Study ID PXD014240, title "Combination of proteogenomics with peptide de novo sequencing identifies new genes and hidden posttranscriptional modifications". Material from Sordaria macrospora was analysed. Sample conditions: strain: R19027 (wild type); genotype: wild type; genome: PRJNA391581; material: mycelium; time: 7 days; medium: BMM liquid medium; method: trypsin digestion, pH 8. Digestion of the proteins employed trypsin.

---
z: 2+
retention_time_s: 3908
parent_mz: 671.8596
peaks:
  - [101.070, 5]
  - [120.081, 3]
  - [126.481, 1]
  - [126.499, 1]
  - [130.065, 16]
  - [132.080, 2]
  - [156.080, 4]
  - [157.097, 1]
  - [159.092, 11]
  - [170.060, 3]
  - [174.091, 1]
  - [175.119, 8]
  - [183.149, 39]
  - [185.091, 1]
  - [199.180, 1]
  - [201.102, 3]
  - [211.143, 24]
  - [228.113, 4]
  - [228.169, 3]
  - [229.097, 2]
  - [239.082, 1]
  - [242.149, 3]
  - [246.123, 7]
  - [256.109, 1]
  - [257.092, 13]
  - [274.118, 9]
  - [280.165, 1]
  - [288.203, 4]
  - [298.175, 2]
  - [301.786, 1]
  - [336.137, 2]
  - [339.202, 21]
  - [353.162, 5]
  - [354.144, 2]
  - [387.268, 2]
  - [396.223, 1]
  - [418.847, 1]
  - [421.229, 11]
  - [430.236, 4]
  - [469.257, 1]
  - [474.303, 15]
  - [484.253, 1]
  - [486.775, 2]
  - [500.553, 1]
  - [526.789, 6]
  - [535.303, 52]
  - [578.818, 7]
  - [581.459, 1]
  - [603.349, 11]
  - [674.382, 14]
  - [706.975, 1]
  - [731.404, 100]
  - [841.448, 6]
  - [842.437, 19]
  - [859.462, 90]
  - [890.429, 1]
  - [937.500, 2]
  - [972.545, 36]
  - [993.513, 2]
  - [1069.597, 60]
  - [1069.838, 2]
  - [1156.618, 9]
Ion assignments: y1 at 175.119; y2 at 288.203; y3 at 387.268; y4 at 474.303; y5 at 603.349; y6 at 674.382; y7 at 731.404; y8 at 859.462; y8^2 at 430.236; y9 at 972.545; y9^2 at 486.775; y10 at 1069.597; y10^2 at 535.303; y11 at 1156.618; y11^2 at 578.818; b2 at 274.118; b4 at 484.253; y8-H2O at 841.448; y8-NH3 at 842.437; y8-H2O^2 at 421.229; y10-NH3^2 at 526.789; b2-H2O at 256.109; b3-H2O at 353.162; a2 at 246.123; int. SP-CO at 157.097; int. PL-CO at 183.149; int. SP at 185.091; int. PL at 211.143; int. LQ at 242.149; int. SPL-H2O at 280.165; int. SPL at 298.175; int. PLQ at 339.202; int. PLQG at 396.223; immonium Q at 101.070; immonium W at 159.092
ID: WSPLQGAESVLR
P(correct): 0.99
Chemical formula: C60H95N17O18
Calculated mass: 1341.7041 Da
Mass error: +0.4 ppm
Share of listed intensity explained: 88%
Bond coverage: 11 of 11
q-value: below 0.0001